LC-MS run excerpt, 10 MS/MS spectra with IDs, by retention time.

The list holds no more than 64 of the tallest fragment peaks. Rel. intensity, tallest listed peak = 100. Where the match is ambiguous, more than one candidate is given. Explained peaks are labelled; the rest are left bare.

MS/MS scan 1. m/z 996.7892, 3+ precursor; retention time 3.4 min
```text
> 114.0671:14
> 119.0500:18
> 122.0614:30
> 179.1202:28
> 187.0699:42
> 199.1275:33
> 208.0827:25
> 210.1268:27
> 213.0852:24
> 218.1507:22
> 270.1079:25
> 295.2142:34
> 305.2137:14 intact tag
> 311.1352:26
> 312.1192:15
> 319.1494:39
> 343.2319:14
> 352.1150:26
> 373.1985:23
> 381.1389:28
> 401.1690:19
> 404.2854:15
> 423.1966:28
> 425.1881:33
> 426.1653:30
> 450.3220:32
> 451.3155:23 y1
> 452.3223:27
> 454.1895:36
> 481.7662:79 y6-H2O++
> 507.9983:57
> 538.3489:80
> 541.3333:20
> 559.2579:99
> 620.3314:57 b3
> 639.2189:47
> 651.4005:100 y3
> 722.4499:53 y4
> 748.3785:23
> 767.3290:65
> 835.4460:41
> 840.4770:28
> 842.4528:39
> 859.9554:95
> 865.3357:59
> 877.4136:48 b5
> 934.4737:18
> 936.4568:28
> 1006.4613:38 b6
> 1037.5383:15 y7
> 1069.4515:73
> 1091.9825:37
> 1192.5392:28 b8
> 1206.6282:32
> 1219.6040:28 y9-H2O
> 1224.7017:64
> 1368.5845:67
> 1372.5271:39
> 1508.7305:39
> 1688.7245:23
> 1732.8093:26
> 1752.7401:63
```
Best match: [TMTpro]-EEGEQEEGETEAEAEGEEAEAK[TMTpro]
ID confidence: probable
Could also be: none in contention

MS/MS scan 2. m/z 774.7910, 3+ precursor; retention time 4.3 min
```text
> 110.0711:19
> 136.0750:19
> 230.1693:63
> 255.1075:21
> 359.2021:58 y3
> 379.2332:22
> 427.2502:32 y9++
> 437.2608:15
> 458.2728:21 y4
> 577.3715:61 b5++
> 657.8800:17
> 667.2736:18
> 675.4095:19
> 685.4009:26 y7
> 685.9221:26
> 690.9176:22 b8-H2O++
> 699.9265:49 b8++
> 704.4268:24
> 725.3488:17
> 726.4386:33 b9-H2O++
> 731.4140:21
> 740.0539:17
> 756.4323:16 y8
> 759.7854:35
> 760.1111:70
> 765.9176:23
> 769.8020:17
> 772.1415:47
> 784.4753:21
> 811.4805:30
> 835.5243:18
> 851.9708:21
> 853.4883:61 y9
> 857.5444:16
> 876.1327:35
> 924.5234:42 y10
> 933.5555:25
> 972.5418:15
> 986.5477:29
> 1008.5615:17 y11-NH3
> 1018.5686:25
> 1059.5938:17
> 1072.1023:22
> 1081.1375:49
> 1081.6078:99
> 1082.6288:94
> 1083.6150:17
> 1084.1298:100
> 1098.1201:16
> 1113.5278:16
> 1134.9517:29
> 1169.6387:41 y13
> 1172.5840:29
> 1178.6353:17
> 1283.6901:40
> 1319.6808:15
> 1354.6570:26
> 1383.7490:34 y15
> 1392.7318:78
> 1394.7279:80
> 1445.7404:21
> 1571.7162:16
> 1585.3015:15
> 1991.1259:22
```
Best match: [TMTpro]-K[TMTpro]TTTLSGTAPAAGVVPSR
ID confidence: probable
Could also be: none in contention

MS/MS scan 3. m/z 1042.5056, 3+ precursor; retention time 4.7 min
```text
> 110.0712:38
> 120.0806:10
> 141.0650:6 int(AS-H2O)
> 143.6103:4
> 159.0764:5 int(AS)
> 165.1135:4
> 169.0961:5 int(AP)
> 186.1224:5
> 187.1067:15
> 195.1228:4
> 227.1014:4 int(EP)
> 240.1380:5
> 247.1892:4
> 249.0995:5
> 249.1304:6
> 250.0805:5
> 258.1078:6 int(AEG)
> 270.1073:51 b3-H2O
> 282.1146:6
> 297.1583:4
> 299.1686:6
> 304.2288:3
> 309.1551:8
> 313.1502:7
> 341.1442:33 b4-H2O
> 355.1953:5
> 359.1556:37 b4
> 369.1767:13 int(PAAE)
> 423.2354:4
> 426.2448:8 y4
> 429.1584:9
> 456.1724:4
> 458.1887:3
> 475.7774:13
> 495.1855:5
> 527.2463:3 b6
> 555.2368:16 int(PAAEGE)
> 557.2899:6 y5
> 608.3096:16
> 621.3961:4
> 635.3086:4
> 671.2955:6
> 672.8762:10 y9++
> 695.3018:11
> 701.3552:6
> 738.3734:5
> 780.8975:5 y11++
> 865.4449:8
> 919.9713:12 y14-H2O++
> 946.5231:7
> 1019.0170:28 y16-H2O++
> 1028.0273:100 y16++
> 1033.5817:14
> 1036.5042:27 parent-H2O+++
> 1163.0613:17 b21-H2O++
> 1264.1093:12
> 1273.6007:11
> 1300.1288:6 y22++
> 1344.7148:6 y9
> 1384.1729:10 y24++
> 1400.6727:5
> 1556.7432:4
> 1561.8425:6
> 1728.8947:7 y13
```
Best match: [Acetyl]-SASAPAAEGEGTPTQPASEK[TMTpro]EPEMPGPR
ID confidence: probable
Could also be: none in contention

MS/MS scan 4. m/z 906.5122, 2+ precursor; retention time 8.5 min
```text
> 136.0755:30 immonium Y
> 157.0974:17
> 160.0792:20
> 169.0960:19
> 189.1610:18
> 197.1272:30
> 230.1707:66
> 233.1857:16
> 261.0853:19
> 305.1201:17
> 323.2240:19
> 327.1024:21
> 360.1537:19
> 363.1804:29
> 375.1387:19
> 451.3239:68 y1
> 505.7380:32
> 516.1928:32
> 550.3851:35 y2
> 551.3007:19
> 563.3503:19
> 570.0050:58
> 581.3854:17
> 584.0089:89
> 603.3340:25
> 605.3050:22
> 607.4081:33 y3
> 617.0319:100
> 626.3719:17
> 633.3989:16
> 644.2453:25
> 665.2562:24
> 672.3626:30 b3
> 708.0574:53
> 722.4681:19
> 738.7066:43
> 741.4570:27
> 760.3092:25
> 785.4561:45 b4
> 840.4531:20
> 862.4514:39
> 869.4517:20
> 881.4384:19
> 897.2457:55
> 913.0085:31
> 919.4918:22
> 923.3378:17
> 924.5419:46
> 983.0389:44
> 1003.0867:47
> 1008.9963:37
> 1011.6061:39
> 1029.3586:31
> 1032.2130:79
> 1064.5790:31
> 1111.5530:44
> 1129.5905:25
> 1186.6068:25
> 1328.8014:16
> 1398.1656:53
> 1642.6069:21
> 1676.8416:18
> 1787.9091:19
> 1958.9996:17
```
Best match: [TMTpro]-GFYIYQEGVK[TMTpro]
ID confidence: probable
Could also be: none in contention

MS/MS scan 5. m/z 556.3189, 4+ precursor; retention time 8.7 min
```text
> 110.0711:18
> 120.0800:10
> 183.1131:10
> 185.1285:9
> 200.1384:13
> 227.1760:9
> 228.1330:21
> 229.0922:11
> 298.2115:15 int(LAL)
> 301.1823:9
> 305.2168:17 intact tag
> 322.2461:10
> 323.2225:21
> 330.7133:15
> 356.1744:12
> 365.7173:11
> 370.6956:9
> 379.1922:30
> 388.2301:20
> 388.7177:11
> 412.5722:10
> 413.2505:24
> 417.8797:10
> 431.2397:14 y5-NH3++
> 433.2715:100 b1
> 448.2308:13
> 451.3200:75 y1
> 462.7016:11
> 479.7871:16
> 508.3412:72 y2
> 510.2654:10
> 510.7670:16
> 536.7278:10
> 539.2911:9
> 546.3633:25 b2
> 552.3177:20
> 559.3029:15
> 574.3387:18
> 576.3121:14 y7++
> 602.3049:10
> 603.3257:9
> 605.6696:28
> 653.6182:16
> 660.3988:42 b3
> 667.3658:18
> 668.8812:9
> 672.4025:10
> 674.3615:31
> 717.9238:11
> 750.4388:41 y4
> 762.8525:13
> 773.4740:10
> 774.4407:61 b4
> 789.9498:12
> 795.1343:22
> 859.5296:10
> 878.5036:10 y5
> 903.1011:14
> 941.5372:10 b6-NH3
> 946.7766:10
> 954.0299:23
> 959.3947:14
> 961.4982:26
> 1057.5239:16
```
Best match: [TMTpro]-QLNNLALLC[Carbamidomethyl]QNQGK[TMTpro]
ID confidence: secure
Could also be: none in contention

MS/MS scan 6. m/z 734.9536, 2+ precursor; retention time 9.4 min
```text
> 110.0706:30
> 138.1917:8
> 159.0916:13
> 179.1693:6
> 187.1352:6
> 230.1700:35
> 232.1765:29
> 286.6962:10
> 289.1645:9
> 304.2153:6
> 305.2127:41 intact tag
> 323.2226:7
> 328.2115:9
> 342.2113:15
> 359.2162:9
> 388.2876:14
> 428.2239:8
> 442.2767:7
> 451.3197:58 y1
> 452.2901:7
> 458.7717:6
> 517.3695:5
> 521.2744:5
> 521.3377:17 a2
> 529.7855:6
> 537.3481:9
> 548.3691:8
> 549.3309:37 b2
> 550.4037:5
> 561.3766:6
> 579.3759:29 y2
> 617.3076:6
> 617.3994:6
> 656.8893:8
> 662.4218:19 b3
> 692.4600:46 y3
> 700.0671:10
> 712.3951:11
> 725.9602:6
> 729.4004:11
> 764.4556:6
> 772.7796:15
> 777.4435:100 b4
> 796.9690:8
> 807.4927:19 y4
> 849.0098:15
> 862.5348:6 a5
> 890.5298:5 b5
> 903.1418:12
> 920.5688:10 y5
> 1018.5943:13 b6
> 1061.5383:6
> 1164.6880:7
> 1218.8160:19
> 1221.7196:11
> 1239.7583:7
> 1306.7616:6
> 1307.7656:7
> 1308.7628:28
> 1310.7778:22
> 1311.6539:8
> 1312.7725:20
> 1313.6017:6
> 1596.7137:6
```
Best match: [TMTpro]-PFLDIQK[TMTpro]
ID confidence: probable
Could also be: none in contention

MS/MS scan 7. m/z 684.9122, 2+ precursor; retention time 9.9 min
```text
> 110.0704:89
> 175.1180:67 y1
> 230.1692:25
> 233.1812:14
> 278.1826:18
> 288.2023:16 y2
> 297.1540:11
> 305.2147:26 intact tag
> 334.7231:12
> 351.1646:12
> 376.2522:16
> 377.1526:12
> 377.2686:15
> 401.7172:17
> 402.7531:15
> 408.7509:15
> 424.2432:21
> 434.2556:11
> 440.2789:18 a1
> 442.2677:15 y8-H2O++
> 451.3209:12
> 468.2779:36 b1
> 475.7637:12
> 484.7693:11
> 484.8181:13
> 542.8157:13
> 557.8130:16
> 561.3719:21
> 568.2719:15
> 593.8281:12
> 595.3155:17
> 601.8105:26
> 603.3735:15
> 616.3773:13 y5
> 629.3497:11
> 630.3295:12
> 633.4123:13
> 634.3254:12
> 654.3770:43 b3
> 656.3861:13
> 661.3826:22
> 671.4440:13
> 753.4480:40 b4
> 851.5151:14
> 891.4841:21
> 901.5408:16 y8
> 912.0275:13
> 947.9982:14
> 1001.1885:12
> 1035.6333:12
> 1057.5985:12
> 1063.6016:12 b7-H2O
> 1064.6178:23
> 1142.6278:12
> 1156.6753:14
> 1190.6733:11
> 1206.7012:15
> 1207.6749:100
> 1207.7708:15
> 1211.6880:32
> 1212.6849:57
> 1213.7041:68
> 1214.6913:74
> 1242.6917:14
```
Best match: [TMTpro]-YSVVQSLLR
ID confidence: secure
Could also be: none in contention

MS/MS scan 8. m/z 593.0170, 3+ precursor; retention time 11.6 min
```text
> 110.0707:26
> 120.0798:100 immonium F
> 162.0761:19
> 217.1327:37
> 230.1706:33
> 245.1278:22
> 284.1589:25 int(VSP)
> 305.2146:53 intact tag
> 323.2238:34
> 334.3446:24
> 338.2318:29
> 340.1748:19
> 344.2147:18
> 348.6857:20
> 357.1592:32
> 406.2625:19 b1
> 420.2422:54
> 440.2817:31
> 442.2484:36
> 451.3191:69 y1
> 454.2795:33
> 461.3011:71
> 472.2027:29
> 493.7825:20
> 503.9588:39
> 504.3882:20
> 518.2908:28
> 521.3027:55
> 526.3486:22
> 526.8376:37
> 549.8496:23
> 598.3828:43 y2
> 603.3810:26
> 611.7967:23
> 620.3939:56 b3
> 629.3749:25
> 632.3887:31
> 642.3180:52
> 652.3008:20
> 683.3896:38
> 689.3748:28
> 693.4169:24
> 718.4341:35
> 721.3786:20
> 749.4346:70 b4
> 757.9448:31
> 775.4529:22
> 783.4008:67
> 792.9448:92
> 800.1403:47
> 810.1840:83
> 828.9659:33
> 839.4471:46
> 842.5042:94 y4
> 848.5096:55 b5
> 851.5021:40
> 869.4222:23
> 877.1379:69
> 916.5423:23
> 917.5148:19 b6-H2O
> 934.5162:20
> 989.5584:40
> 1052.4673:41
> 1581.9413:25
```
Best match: [TMTpro]-TTLEVSPFFK[TMTpro]
ID confidence: secure
Could also be: none in contention

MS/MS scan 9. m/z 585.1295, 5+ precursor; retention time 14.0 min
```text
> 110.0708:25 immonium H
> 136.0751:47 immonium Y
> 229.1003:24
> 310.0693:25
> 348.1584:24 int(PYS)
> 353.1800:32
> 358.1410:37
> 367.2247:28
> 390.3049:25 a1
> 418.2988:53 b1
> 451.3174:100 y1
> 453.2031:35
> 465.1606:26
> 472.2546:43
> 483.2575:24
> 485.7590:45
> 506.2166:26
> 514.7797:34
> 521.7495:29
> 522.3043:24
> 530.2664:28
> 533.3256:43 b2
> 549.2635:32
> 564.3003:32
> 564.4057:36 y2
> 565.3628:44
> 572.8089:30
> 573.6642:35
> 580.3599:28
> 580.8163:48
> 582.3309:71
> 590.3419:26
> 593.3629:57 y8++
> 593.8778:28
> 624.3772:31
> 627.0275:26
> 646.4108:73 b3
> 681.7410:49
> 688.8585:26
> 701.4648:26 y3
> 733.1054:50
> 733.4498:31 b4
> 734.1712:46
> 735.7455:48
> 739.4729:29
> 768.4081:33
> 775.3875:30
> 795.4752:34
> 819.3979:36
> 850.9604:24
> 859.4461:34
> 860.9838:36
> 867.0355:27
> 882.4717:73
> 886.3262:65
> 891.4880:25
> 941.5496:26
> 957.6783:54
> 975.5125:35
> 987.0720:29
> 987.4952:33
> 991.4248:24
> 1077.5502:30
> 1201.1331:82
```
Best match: [TMTpro]-LDLSNNDISSLPYSLGNLHLK[TMTpro]
ID confidence: probable
Could also be: none in contention

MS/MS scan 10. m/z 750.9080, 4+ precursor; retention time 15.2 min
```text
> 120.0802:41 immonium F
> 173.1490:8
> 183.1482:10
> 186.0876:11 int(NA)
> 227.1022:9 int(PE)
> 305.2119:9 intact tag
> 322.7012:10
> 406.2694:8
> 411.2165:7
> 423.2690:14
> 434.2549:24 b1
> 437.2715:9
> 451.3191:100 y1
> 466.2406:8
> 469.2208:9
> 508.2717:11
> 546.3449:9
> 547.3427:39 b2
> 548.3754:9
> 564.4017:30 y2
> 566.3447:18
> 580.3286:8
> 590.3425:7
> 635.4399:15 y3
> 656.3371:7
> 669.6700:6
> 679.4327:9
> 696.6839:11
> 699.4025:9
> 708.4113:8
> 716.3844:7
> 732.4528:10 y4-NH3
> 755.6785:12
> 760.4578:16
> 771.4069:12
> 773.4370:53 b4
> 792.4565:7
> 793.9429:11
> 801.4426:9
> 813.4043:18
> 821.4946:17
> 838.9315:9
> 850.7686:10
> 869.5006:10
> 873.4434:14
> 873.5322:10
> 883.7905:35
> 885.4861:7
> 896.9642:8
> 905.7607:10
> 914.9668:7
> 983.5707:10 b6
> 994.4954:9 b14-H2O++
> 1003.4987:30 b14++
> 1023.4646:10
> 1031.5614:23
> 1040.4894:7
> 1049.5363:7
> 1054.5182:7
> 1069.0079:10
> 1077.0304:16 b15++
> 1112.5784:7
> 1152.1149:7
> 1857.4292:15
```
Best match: [TMTpro]-ELPEPLFTFNHFNDFVNAIK[TMTpro]
ID confidence: probable
Could also be: none in contention

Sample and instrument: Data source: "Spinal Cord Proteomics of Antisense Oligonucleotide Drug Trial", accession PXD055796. The analysed material came from Homo sapiens. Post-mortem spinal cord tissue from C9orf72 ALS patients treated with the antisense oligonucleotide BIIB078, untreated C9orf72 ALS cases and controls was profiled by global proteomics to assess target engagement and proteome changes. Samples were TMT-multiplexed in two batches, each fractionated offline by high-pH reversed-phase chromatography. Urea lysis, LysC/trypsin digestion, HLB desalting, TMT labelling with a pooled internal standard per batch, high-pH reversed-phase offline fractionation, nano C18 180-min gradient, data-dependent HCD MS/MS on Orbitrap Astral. Digestion protease: trypsin. Fragmentation by HCD; spectra measured on Orbitrap Astral.